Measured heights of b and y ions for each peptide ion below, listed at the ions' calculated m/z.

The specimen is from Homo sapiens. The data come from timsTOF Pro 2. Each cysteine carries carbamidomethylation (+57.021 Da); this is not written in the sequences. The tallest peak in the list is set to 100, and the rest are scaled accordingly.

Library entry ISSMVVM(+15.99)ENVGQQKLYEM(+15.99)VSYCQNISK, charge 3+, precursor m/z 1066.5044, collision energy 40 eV
234.14 97 = y2
347.23 100 = y3
623.28 27 = y10^2+
774.38 19 = b14^2+
912.42 27 = y7
999.46 45 = y8
1007.45 45 = b9
1046.50 30 = y17^2+
1217.57 6 = y20^2+
1369.12 5 = b23^2+
1390.16 64 = y23^2+
1426.14 6 = b24^2+
1482.68 38 = b25^2+
1499.19 45 = y25^2+
1526.20 15 = b26^2+

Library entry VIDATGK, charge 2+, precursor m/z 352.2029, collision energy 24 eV
204.13 9 = y2
213.16 5 = b2
305.18 17 = y3
328.19 12 = b3
376.22 19 = y4
491.25 100 = y5
604.33 55 = y6

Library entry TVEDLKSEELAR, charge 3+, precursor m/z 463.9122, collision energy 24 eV
473.27 54 = y8^2+
530.79 51 = y9^2+
595.31 100 = y10^2+
617.33 41 = y5
644.84 28 = y11^2+
704.36 38 = y6
832.45 23 = y7

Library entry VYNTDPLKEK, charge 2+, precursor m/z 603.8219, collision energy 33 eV
263.14 20 = b2
276.16 10 = y2
377.18 12 = b3
404.25 30 = y3
478.23 18 = b4
593.26 12 = b5
614.39 38 = y5
690.31 5 = b6
729.41 11 = y6
830.46 46 = y7
931.49 8 = b8
944.50 100 = y8
1060.53 12 = b9
1107.57 21 = y9

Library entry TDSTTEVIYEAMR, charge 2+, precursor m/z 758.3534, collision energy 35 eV
217.08 36 = b2
304.11 25 = b3
306.16 38 = y2
377.20 20 = y3
405.16 19 = b4
506.21 12 = b5
506.24 21 = y4
635.25 22 = b6
669.30 100 = y5
734.32 11 = b7
782.39 86 = y6
847.40 27 = b8
881.45 35 = y7
1010.47 18 = b9
1010.50 18 = y8
1111.55 24 = y9
1212.59 16 = y10
1299.62 4 = y11

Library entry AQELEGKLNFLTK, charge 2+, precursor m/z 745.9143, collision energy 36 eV
248.16 100 = y2
329.15 27 = b3
361.24 38 = y3
442.23 40 = b4
508.31 18 = y4
571.27 11 = b5
622.36 24 = y5
628.29 59 = b6
735.44 24 = y6
863.53 14 = y7
869.47 32 = b8
920.56 12 = y8
983.52 18 = b9
1049.60 42 = y9
1162.68 25 = y10
1243.67 41 = b11
1291.73 27 = y11

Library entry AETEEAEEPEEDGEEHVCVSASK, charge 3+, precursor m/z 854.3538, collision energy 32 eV
234.14 51 = y2
302.13 43 = b3
305.18 16 = y3
431.18 97 = b4
444.22 36 = y8^2+
508.75 100 = y9^2+
560.22 88 = b5
631.26 60 = b6
659.29 61 = y12^2+
723.81 53 = y13^2+
750.38 8 = y7
760.30 74 = b7
788.33 77 = y14^2+
836.86 59 = y15^2+
887.44 33 = y8
889.34 67 = b8
901.38 53 = y16^2+
906.34 33 = b16^2+
965.90 53 = y17^2+
986.39 48 = b9
1001.42 60 = y18^2+
1065.94 52 = y19^2+
1130.46 39 = y20^2+
1180.99 43 = y21^2+

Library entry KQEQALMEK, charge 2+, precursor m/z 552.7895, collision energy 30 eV
276.16 27 = y2
407.20 29 = y3
585.30 40 = b5
591.32 54 = y5
698.38 100 = b6
719.38 73 = y6
848.42 28 = y7
958.47 55 = b8
976.48 23 = y8

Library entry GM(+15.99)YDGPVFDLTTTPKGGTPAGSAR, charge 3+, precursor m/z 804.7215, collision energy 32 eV
205.06 56 = b2
368.13 38 = b3
390.21 8 = y4
483.15 49 = b4
499.77 85 = y11^2+
540.18 80 = b5
637.23 32 = b6
651.34 44 = y14^2+
716.37 17 = y8
736.30 9 = b7
765.40 92 = y16^2+
773.39 8 = y9
838.93 75 = y17^2+
883.37 19 = b8
901.48 22 = y10
936.99 33 = y19^2+
965.51 89 = y20^2+
998.54 100 = y11
1023.02 51 = y21^2+
1099.59 17 = y12
1104.55 64 = y22^2+
1111.48 38 = b10

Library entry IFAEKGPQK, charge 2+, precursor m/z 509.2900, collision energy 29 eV
261.16 30 = b2
275.17 23 = y2
332.20 21 = b3
372.22 20 = y3
429.25 29 = y4
461.24 22 = b4
557.34 12 = y5
589.33 10 = b5
646.36 7 = b6
686.38 32 = y6
743.41 15 = b7
757.42 100 = y7
871.47 11 = b8
904.49 7 = y8

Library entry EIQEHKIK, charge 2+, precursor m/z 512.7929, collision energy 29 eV
260.20 50 = y2
388.29 51 = y3
500.24 63 = b4
525.35 44 = y4
637.29 51 = b5
654.39 100 = y5
765.39 64 = b6
782.45 10 = y6
878.47 56 = b7
895.54 38 = y7

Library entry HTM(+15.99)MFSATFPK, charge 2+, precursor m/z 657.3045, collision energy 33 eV
244.17 100 = y2
386.15 40 = b3
391.23 62 = y3
492.28 90 = y4
563.32 40 = y5
650.35 21 = y6
664.26 23 = b5
923.38 23 = b8
928.46 33 = y8
1070.44 47 = b9
1075.50 55 = y9
1167.50 51 = b10
1176.54 27 = y10

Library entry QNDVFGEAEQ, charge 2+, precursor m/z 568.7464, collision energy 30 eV
243.11 100 = b2
276.12 11 = y2
347.16 23 = y3
358.14 36 = b3
457.20 43 = b4
476.20 21 = y4
533.22 62 = y5
604.27 38 = b5
661.29 46 = b6
680.29 27 = y6
779.36 25 = y7
790.34 49 = b7
861.37 57 = b8
990.42 46 = b9